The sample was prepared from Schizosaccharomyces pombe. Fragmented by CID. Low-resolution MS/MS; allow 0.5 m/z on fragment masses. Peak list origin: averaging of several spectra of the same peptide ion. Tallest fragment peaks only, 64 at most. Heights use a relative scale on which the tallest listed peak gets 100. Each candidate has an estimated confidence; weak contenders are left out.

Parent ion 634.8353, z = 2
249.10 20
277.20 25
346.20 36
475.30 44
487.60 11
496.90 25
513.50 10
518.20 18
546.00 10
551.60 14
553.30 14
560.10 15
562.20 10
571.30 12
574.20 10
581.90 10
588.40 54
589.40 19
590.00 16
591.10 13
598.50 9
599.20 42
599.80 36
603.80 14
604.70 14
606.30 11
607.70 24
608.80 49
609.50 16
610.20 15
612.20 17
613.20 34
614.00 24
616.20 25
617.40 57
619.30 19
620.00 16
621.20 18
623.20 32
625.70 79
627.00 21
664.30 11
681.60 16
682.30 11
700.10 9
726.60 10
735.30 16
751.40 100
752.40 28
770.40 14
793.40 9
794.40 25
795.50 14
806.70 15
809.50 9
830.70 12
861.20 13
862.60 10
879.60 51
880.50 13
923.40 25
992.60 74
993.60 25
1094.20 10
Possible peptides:
1. YLLQYLEGNR [0.99]
Bonds covered: 7 of 9 | Protein match: SAGA complex subunit Spt7 (spt7, P87152)
Explained peaks: 346.20 y3 | 475.30 y4 | 588.40 y5 | 751.40 y6 | 879.60 y7 | 992.60 y8 | 496.90 y8^2 | 553.30 y9^2 | 277.20 b2 | 518.20 b4 | 794.40 b6 | 571.30 y5-NH3 | 625.70 p-H2O^2 | 589.40 y5 13C | 752.40 y6 13C | 795.50 b6 13C | 880.50 y7 13C | 993.60 y8 13C